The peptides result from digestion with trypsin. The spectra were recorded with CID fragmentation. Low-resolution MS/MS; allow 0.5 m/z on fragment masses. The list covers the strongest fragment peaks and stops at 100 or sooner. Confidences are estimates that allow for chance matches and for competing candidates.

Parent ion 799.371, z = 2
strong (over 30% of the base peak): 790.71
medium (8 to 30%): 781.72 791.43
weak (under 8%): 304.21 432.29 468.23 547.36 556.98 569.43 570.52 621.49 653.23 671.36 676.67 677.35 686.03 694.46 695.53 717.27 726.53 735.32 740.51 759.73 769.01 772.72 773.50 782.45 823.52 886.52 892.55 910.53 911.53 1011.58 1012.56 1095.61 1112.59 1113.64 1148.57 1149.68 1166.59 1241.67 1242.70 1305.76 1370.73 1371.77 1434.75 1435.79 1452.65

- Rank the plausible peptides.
  QVEETTSEFDREK - 99%

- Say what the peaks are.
  y3	432.29
y4	547.36
y9^2	556.98
b5-NH3	570.52
y10^2	621.49
y11^2	686.03
y5	694.46
y5 isotope	695.53
precursor-H2O^2	790.71
y7	910.53
y7 isotope	911.53
y8	1011.58
y8 isotope	1012.56
y9	1112.59
y9 isotope	1113.64
b10-H2O	1148.57
b10-H2O isotope	1149.68
b10	1166.59
y10	1241.67
y10 isotope	1242.70
y11	1370.73
y11 isotope	1371.77

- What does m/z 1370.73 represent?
  The annotation at m/z 1370.73 is y11, which stands for the last 11 residues (EETTSEFDREK), charge 1+.

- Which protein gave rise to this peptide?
  Chaperonin GroEL (groEL, P28598), residues 350 to 362.